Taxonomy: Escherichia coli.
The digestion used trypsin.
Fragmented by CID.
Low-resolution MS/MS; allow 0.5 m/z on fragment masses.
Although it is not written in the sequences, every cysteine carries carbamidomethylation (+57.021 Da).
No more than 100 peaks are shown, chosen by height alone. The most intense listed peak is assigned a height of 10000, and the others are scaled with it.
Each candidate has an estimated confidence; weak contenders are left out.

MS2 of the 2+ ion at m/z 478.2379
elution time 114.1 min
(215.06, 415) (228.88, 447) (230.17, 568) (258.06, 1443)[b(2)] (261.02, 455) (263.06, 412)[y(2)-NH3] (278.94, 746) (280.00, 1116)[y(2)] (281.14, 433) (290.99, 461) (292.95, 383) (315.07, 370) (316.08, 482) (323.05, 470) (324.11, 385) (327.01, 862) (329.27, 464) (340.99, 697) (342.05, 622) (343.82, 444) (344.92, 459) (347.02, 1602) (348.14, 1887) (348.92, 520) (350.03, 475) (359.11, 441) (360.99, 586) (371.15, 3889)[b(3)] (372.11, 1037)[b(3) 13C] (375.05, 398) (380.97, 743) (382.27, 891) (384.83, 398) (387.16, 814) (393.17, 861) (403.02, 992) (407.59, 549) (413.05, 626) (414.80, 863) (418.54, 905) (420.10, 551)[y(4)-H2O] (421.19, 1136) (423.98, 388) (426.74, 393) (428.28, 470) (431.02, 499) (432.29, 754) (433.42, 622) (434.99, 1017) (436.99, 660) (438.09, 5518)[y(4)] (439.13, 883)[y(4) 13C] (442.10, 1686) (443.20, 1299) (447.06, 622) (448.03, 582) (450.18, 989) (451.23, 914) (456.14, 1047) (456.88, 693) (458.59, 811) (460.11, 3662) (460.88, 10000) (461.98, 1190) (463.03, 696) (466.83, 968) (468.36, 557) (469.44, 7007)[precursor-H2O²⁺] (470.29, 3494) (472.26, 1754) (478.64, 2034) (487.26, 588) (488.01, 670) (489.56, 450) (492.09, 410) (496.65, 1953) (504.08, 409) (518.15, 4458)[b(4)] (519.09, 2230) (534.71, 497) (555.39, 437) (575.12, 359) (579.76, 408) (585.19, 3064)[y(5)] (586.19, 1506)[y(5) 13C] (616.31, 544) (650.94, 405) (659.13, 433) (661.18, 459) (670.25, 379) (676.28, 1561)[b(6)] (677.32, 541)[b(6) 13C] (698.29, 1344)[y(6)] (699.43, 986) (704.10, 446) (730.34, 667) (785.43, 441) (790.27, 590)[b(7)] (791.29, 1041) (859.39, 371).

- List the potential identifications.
  AWLFGTNF
Confidence in the match: 99%

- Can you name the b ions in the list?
  b2, b3, b4, b6 and b7.

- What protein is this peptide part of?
  Long-chain fatty acid transport protein (fadL, Q8XCN6), residues 435 to 442.

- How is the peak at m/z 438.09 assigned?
  The signal at m/z 438.09 is annotated y(4): the last 4 residues (GTNF), charge 1+.

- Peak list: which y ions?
  y2, y4, y5 and y6.